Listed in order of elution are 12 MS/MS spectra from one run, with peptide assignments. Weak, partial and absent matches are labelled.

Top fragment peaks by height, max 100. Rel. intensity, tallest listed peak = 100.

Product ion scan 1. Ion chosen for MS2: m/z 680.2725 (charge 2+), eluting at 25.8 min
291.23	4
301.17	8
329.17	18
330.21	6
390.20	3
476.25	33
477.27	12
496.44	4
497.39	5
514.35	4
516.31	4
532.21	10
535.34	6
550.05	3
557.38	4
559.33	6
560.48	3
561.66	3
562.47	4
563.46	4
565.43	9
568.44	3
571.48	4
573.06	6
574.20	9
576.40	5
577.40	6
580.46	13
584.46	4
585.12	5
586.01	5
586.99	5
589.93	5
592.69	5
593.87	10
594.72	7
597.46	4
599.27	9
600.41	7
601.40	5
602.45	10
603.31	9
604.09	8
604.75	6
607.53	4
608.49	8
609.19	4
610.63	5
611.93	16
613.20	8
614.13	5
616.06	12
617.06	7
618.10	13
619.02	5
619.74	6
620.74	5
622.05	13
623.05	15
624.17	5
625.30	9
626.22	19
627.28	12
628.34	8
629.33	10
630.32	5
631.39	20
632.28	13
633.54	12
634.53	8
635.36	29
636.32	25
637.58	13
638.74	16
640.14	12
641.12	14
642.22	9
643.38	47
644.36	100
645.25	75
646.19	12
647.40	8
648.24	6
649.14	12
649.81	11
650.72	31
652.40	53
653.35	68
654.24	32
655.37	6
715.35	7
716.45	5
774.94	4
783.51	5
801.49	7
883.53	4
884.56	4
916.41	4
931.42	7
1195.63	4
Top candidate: SLY[Phospho]DRPASY[Phospho]K
Confidence in the match: fairly high, 90%
Runners-up: S[Phospho]LYDRPASY[Phospho]K [very low, 10%]
The peaks do not settle the modification site.
Mods: phosphorylation on Y3 and phosphorylation on Y9
Chemical formula: C54H84N14O23P2
Calculated mass: 1358.5309 Da
From protein: Platelet-derived growth factor receptor alpha (PDGFRA, P16234)
Fragment ions under the best match:
390.20,y2
559.33,b4
580.46,y8^2+
645.25,y5
646.19,y5 13C
715.35,b5
801.49,y6
883.53,b7
916.41,y7

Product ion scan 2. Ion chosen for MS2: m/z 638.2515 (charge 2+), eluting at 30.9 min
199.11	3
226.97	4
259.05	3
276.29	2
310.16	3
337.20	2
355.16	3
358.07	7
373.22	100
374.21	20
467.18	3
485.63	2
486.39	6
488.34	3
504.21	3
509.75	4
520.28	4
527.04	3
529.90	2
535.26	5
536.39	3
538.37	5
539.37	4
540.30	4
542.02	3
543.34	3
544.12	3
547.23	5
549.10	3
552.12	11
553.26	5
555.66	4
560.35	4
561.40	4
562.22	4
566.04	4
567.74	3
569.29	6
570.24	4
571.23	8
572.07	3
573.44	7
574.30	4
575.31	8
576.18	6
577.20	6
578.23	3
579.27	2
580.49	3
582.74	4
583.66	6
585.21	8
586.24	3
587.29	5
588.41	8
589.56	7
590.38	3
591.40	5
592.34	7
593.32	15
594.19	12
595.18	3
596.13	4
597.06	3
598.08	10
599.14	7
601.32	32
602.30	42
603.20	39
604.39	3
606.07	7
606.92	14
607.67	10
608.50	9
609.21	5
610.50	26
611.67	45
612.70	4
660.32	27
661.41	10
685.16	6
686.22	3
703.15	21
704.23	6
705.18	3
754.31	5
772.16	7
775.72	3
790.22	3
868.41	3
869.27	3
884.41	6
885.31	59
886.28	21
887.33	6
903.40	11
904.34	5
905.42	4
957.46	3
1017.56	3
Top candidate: [Gln->pyro-Glu]-QM[Oxidation]NY[Phospho]SSLPEK
Confidence in the match: high, 99%
Runners-up: none
Mods: cyclisation to pyroglutamate on the N-terminus, oxidation on M2 and phosphorylation on Y4
Chemical formula: C51H79N12O22PS
Calculated mass: 1274.4890 Da
From protein: Ras-related protein Rap-2c (RAP2C, Q9Y3L5)
Fragment ions:
259.05,b2
373.22,y3
374.21,y3 13C
486.39,y4
598.08,b4-H2O
660.32,y6
661.41,y6 13C
685.16,b5-H2O
703.15,b5
704.23,b5 13C
790.22,b6
885.31,b7-H2O
903.40,y7
904.34,y7 13C

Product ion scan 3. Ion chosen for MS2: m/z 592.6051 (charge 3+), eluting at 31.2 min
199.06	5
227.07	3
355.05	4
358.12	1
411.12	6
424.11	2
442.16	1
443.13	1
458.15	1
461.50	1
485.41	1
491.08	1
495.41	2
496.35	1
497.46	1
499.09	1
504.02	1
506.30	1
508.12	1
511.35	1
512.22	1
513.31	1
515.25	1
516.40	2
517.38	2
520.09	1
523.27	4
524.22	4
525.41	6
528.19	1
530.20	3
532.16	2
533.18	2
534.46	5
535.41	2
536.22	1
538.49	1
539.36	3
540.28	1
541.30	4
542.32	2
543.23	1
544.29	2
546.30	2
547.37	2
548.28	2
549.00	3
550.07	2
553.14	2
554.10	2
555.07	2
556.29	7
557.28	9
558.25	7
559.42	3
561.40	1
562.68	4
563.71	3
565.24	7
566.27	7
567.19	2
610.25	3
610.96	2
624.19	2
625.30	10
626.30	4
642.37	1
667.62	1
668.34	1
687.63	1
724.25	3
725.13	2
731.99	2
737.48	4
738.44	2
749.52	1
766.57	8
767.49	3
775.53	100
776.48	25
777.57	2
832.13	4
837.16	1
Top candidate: LISQDIHSNTY[Phospho]NYK
Confidence in the match: low, 50%
Runners-up: LISQDIHSNTYNY[Phospho]K [very low, 35%]; LISQDIHS[Phospho]NTYNYK [very low, 10%]
The peaks do not settle the modification site.
From protein: 60S ribosomal export protein NMD3 (NMD3, Q96D46)
Fragment ions under the best match:
227.07,b2
539.36,b5-H2O
540.28,b5-H2O 13C
557.28,b5
610.25,y9^2+
731.99,y11^2+
775.53,y12^2+

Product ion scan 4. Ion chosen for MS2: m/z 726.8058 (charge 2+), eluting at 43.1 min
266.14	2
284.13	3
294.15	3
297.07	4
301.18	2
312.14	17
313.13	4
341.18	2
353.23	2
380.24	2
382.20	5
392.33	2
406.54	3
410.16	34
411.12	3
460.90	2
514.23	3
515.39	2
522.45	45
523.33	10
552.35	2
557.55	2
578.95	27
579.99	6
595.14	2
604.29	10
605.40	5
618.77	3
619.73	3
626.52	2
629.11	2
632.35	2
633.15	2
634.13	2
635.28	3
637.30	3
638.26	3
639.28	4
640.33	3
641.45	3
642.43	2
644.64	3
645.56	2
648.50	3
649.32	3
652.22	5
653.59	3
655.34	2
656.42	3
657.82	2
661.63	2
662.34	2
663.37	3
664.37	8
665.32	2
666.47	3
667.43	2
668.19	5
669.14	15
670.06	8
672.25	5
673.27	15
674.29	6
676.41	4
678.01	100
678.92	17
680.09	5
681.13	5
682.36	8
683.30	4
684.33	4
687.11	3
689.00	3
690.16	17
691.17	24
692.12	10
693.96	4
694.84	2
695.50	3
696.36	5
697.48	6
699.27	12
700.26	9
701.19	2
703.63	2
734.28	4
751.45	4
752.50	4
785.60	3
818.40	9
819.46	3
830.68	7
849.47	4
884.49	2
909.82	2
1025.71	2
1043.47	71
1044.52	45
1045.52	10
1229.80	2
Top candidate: S[Phospho]ELPQDVY[Phospho]TIK
Confidence in the match: medium, 70%
Runners-up: S[Phospho]ELPQDVYT[Phospho]IK [very low, 25%]
The peaks do not settle the modification site.
From protein: Serine/threonine-protein phosphatase 2A 56 kDa regulatory subunit delta isoform (PPP2R5D, Q14738)
Fragment ions under the best match:
297.07,b2
312.14,b3-H3PO4
382.20,a3
410.16,b3
411.12,b3 13C
522.45,y8^2+
578.95,y9^2+
604.29,y4
605.40,y4 13C
635.28,b5
652.22,b6-H3PO4
678.01,parent-H3PO4^2+
751.45,b7-H3PO4
818.40,y6
819.46,y6 13C
849.47,b7
1043.47,y8
1044.52,y8 13C

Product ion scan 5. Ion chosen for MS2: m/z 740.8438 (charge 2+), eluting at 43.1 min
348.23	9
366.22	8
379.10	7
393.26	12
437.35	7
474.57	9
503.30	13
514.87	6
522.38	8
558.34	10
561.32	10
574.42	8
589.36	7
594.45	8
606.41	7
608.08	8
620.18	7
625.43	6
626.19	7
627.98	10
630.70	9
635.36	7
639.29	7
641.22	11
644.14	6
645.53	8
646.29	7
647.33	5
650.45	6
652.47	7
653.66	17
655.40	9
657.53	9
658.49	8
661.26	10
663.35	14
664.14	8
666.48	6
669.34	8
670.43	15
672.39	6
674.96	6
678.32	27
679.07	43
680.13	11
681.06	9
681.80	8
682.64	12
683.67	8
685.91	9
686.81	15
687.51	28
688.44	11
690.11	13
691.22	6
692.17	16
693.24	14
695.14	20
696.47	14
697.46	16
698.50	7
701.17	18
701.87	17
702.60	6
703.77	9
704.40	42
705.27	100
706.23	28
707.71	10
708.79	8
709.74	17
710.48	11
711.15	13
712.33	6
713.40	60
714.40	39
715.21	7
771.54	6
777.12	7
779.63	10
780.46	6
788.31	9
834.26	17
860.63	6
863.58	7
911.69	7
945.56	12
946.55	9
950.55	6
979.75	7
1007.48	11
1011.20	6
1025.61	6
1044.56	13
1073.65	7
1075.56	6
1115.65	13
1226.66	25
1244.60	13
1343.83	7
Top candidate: HVEAVY[Phospho]IDIADR
Confidence in the match: fairly high, 90%
Runners-up: none
Mods: phosphorylation on Y6
Chemical formula: C62H98N17O23P
Calculated mass: 1479.6759 Da
From protein: Phosphatidylinositol transfer protein alpha isoform (PITPNA, Q00169)
Fragment ions:
348.23,b3-H2O
366.22,b3
437.35,b4
558.34,y9^2+
589.36,y5
672.39,y11^2+
945.56,y7
1007.48,b8
1044.56,y8
1115.65,y9
1244.60,y10

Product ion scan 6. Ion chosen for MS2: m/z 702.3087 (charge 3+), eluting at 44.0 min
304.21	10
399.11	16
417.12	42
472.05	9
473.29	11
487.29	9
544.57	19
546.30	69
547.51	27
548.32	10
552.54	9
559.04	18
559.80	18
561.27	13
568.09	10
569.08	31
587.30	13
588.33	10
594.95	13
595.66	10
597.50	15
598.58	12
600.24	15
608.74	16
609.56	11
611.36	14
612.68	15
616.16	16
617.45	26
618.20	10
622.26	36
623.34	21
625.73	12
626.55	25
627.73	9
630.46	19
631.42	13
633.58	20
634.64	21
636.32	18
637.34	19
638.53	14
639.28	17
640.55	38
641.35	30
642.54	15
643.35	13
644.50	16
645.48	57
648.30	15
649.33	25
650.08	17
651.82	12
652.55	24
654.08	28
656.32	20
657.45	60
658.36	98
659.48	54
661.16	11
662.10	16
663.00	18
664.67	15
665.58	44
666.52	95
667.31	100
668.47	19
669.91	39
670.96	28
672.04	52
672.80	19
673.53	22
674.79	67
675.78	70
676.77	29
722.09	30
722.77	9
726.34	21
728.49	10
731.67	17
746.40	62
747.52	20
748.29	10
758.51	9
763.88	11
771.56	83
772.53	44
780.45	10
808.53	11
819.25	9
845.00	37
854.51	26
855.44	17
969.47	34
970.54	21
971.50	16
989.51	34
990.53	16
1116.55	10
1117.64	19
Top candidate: APQATQEQDFY[Phospho]TVELER
Confidence in the match: high, 99%
Runners-up: none
Mods: phosphorylation on Y11
Chemical formula: C88H134N23O35P
Calculated mass: 2103.9150 Da
From protein: Membrane-associated guanylate kinase, WW and PDZ domain-containing protein 1 (MAGI1, Q96QZ7)
Fragment ions:
304.21,y2
417.12,y3
546.30,y4
569.08,y8^2+
626.55,y9^2+
645.48,y5
726.34,b7
746.40,y6
747.52,y6 13C
771.56,b13-H2O^2+
780.45,b13^2+
845.00,b14^2+
854.51,b8
855.44,b8 13C
969.47,b9
970.54,b9 13C
989.51,y7
990.53,y7 13C
1116.55,b10

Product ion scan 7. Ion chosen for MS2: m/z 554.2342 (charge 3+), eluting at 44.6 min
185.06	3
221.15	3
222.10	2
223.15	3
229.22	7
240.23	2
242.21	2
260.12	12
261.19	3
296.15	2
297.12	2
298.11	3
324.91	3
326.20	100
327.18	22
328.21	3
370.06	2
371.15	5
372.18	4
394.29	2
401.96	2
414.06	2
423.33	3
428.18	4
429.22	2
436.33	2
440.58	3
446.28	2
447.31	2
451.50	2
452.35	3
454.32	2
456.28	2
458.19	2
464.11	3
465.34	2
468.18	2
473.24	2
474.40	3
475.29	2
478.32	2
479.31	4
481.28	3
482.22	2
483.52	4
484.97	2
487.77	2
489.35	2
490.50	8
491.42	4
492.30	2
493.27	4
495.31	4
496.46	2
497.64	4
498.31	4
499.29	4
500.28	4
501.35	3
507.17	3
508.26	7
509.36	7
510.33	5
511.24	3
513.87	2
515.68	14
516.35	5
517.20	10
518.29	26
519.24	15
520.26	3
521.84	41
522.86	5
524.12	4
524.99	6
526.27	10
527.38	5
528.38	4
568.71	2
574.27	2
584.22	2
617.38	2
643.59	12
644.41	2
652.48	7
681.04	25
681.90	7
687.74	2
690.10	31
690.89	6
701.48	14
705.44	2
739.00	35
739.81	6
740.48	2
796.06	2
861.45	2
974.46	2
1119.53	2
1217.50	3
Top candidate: AIY[Phospho]SS[Phospho]FKDDVDLK
Confidence in the match: medium, 70%
Runners-up: AIY[Phospho]S[Phospho]SFKDDVDLK [very low, 25%]
The peaks do not settle the modification site.
From protein: Kin of IRRE-like protein 1 (KIRREL1, Q96J84)
Fragment ions under the best match:
185.06,b2
260.12,y2
428.18,b3
479.31,b7^2+
487.77,b8-H3PO4^2+
490.50,y8^2+
521.84,parent-H3PO4^3+
584.22,b5-H3PO4
643.59,b10^2+
652.48,b11-H3PO4^2+
690.10,y11-H3PO4^2+
701.48,b11^2+
739.00,y11^2+
974.46,b8-H3PO4

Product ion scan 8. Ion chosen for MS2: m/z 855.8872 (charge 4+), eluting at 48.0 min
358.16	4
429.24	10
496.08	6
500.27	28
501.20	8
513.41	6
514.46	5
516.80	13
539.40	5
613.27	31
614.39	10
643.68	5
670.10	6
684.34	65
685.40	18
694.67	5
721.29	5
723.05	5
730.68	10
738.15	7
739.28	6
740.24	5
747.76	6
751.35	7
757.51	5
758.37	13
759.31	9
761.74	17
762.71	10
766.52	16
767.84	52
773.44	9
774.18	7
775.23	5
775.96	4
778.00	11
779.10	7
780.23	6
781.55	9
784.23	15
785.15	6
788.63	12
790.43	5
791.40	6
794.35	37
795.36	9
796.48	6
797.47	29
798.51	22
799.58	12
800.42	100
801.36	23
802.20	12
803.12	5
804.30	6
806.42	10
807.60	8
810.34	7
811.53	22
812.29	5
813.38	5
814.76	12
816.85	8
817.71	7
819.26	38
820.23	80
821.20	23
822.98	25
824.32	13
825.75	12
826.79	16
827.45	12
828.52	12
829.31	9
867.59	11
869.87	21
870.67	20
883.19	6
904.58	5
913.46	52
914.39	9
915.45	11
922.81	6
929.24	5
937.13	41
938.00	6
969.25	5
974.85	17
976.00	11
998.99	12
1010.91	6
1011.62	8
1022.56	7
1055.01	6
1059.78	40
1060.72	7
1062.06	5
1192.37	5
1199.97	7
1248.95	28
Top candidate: [Acetyl]-ADEAALALQPGGS[Phospho]PSAAGADREAASS[Phospho]PAGEPLRK
Confidence in the match: low, 55%
Runners-up: [Acetyl]-ADEAALALQPGGS[Phospho]PSAAGADREAAS[Phospho]SPAGEPLRK [very low, 20%]; [Acetyl]-ADEAALALQPGGS[Phospho]PS[Phospho]AAGADREAASSPAGEPLRK [very low, 20%]
The peaks do not settle the modification site.
From protein: NAD-dependent protein deacetylase sirtuin-1 (SIRT1, Q96EB6)
Fragment ions under the best match:
358.16,b3
429.24,b4
500.27,b5
501.20,b5 13C
513.41,y4
613.27,b6
614.39,b6 13C
684.34,b7
685.40,b7 13C
766.52,b17-H3PO4^2+
781.55,y23^3+
797.47,b8
800.42,y24^3+ or y25-H3PO4^3+
806.42,b17-H2O^2+
819.26,y16-H3PO4^2+
867.59,y8
883.19,y18-H3PO4^2+
913.46,y27^3+
937.13,b20^2+ or y28^3+
1022.56,b10
1059.78,y21^2+
1248.95,y25^2+

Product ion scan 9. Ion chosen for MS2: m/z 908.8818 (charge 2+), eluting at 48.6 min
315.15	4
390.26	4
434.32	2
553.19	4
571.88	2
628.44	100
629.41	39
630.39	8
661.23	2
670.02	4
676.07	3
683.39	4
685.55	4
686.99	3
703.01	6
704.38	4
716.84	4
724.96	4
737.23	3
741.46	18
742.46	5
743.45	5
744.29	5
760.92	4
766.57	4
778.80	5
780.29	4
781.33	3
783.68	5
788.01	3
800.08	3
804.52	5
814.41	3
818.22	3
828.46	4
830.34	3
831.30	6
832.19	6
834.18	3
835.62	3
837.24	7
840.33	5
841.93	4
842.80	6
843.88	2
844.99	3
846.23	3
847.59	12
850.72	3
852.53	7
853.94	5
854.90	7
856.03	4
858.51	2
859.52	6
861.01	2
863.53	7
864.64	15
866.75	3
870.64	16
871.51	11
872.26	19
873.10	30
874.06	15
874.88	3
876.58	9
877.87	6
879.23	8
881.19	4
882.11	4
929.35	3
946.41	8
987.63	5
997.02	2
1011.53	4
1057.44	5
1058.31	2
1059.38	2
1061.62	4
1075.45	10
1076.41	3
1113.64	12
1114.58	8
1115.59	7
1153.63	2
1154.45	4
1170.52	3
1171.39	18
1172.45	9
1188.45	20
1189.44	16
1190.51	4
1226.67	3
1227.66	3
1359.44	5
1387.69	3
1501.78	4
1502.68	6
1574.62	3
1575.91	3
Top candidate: NAEDC[+58.0055]LY[+79.9663]ELPENIR
Confidence in the match: fairly high, 90%
Runners-up: none
From protein: Splicing factor C9orf78 (C9orf78, Q9NZ63)
Fragment ions:
315.15,b3
628.44,y5
629.41,y5 13C
704.38,b6
741.46,y6
742.46,y6 13C
870.64,y7
871.51,y7 13C
929.35,b7-H2O
1059.38,b8-NH3
1113.64,y8
1114.58,y8 13C
1171.39,b9-H2O
1226.67,y9
1502.68,y11

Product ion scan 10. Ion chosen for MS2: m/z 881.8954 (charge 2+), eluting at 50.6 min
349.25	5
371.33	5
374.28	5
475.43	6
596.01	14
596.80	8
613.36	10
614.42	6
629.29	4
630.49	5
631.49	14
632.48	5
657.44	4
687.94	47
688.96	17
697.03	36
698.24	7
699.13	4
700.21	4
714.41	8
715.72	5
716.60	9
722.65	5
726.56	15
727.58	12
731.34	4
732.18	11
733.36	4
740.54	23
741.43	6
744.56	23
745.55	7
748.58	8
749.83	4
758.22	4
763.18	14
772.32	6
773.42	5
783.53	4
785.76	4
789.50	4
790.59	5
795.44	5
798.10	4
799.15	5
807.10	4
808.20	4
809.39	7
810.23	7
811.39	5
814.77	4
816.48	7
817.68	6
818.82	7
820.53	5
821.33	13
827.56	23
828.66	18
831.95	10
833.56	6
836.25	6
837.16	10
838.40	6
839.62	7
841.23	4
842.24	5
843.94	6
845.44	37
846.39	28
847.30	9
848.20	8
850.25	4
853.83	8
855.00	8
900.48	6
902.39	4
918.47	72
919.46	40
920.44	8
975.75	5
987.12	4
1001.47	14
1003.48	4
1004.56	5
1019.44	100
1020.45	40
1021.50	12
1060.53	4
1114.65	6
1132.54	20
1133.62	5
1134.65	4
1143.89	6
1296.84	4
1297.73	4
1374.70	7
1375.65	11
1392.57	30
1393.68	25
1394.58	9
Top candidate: LGLSPYLTPY[Phospho]NDSDK
Confidence in the match: high, 99%
Runners-up: none
Mods: phosphorylation on Y10
Chemical formula: C76H116N17O29P
Calculated mass: 1761.7862 Da
From protein: Pleckstrin homology domain-containing family G member 1 (PLEKHG1, Q9ULL1)
Fragment ions:
349.25,y3
371.33,b4
613.36,b6-H2O
631.49,b6
632.48,b6 13C
687.94,y11-H2O^2+
697.03,y11^2+
716.60,a7
726.56,b7-H2O
740.54,y12^2+
744.56,b7
745.55,b7 13C
821.33,y6
827.56,b8-H2O
845.44,b8
900.48,y7-H2O
918.47,y7
919.46,y7 13C
1001.47,y8-H2O
1019.44,y8
1020.45,y8 13C
1132.54,y9
1133.62,y9 13C
1374.70,y11-H2O
1375.65,y11-NH3
1392.57,y11
1393.68,y11 13C

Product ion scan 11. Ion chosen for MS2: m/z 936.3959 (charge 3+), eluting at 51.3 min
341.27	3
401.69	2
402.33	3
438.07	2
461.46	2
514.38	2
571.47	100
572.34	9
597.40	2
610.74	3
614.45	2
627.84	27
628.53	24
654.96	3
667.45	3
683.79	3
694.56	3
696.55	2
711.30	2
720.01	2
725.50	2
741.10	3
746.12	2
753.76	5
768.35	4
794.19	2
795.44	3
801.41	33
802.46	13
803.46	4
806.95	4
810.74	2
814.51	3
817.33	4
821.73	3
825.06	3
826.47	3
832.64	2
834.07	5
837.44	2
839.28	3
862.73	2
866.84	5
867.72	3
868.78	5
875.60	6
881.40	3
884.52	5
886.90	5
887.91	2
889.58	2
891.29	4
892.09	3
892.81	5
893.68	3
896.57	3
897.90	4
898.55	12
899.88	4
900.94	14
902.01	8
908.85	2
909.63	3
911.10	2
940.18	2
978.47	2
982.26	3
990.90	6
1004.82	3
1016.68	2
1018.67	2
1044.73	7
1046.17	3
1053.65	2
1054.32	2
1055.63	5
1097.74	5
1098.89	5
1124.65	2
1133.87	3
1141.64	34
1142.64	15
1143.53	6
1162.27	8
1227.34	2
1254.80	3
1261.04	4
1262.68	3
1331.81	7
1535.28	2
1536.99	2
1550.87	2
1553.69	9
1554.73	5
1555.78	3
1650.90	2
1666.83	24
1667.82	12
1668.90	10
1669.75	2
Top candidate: GANDQGAS[Phospho]GALSSDLELPENPYS[Phospho]QVK
Confidence in the match: very low, 20%
Runners-up: GANDQGASGALSS[Phospho]DLELPENPY[Phospho]SQVK [very low, 20%]; GANDQGAS[Phospho]GALSSDLELPENPY[Phospho]SQVK [very low, 20%]; GANDQGASGALS[Phospho]SDLELPENPY[Phospho]SQVK [very low, 15%]; other [very low, 25%]
The peaks do not settle the modification site.
Fragment ions under the best match:
571.47,y9^2+
614.45,b7
627.84,y10^2+
801.41,y6
802.46,y6 13C
900.94,y16-H3PO4^2+
1097.74,y19^2+
1141.64,y9
1142.64,y9 13C
1254.80,y10
1553.69,b16
1554.73,b16 13C
1666.83,b17
1667.82,b17 13C

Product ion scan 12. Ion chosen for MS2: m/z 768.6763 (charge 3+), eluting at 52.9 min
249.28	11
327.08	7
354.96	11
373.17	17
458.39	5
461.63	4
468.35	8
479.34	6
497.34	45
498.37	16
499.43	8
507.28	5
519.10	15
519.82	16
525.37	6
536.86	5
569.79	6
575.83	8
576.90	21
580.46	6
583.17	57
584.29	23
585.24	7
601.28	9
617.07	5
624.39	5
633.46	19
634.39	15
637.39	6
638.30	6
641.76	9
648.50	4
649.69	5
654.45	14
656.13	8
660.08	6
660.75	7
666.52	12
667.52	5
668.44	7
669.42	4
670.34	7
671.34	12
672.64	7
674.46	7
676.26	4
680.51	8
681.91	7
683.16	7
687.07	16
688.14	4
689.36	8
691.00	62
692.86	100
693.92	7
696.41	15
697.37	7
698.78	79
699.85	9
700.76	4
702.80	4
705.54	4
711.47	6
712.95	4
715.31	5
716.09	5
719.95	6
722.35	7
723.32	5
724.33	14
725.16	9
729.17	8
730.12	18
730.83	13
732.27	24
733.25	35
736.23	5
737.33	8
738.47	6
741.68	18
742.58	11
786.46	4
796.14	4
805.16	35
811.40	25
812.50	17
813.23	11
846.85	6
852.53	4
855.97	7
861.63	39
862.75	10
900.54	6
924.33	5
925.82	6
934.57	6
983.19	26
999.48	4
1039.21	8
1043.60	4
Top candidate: [Gln->pyro-Glu]-QVEY[Phospho]LDLDLDSGKST[Phospho]PPRK
Confidence in the match: low, 50%
Runners-up: [Gln->pyro-Glu]-QVEY[Phospho]LDLDLDS[Phospho]GKSTPPRK [very low, 25%]; [Gln->pyro-Glu]-QVEY[Phospho]LDLDLDSGKS[Phospho]TPPRK [very low, 20%]
The peaks do not settle the modification site.
From protein: GRB2-associated-binding protein 1 (GAB1, Q13480)
Fragment ions under the best match:
249.28,y4^2+
497.34,y4
498.37,y4 13C
576.90,y10^2+ or b9^2+
580.46,y5-H3PO4
583.17,b4
584.29,b4 13C
633.46,y11^2+
691.00,y12^2+
696.41,b5
697.37,b5 13C
698.78,y17^3+ or y13-H3PO4^2+
805.16,y14^2+
811.40,b6
812.50,b6 13C
861.63,y15^2+
924.33,b7
983.19,y16^2+

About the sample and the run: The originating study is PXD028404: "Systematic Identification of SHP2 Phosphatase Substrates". Sample from Homo sapiens. The study identifies direct substrates of the tyrosine phosphatase SHP2 (PTPN11) by combining three phosphoproteomic experiments in SHP2-knockout HEK293 cells re-expressing wild-type or substrate-trapping (C459S/D425A) SHP2 after EGF stimulation. The experiments are pull-down of the trapping mutant complex, global phosphotyrosine profiling, and an in vitro dephosphorylation assay of vanadate-released trapped substrates. DOK1 pull-downs were used for validation. Conditions of this sample: strain: HEK293 SHP2 knockout; material: cells; genotype: SHP2 C459S/D425A substrate-trapping mutant; treatment: EGF; extract: global, PT66 phosphotyrosine antibody and PolyMAC enrichment. Cleavage enzyme: trypsin. Fragmentation was carried out by CID, with LTQ Orbitrap Velos as the instrument. Fragment m/z values are accurate only to about 0.5.